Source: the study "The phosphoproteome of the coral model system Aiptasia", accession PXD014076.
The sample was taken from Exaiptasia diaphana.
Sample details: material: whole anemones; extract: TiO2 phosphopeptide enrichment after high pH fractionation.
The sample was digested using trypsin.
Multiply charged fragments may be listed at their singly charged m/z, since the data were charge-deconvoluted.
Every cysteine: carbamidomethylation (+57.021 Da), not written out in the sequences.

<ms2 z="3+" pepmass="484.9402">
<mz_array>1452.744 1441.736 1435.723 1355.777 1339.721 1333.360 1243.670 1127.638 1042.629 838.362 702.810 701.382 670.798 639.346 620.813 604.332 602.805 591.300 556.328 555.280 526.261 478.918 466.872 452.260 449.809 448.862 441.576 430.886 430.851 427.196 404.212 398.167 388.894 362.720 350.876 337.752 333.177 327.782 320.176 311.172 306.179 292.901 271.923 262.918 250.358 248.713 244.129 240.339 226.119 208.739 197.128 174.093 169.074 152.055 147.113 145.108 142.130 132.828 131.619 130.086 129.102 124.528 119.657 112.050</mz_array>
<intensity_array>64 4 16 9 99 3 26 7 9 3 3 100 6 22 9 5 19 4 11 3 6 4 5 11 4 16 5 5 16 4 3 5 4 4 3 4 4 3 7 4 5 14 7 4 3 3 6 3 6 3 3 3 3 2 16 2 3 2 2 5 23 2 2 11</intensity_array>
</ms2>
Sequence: LPDGQKIPSLAGEK
Estimated probability: 99%
Alternatives: none
Modified residues: none | Elemental formula: C64H109N17O21 | Bonds covered: 8 of 13 | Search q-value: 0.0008 | Measured neutral mass: 1451.799 Da
Marked peaks:
y1-H2O: 129.102
y1-NH3: 130.086
y1: 147.113
b6-H2O 2+: 311.172
b6 2+: 320.176
y3: 333.177
int PDGQ: 398.167
y4: 404.212
int PDGQK: 526.261
int PSLAGE: 555.280
y6: 604.332
b6: 639.346
y7: 701.382
y11: 1127.638
y13: 1339.721